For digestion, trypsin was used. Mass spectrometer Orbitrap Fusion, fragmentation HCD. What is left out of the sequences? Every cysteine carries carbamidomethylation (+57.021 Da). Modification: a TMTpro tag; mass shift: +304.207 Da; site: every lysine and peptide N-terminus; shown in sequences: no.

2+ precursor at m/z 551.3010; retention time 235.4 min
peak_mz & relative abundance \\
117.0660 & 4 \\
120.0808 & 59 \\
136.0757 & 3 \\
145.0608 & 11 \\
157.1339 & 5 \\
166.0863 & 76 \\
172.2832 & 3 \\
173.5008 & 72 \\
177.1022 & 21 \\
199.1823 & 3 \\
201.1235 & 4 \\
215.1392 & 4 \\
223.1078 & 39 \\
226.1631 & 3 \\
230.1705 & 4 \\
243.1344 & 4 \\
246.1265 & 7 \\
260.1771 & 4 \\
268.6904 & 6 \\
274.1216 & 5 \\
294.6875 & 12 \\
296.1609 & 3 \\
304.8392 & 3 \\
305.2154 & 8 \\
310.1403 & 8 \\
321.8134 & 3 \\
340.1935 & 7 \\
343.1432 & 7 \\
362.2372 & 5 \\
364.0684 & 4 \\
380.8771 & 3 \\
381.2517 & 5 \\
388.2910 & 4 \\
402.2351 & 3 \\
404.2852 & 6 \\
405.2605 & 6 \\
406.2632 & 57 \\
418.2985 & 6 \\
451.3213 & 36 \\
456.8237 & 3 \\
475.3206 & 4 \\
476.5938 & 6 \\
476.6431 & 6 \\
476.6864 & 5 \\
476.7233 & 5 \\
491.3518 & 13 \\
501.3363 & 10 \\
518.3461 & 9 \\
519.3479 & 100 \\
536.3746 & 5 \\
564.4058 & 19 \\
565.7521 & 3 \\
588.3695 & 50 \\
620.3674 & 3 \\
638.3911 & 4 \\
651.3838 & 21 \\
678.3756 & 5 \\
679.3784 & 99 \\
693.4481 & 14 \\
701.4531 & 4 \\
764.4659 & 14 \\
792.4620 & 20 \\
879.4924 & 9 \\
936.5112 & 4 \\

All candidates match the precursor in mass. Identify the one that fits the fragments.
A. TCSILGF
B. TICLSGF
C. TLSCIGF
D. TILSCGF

Answer: B, TICLSGF.

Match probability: 98%
What each peak is: 166.0863: y1, 223.1078: y2, 310.1403: y3, 406.2632: b1, 519.3479: b2, 679.3784: b3, 792.4620: b4, 879.4924: b5, 936.5112: b6, 501.3363: b2-H2O, 491.3518: a2, 651.3838: a3, 764.4659: a4, 117.0660: internal SG-CO, 145.0608: internal SG, 201.1235: internal LS, 246.1265: internal IC-CO, 274.1216: internal IC, 120.0808: immonium F, 305.2154: intact tag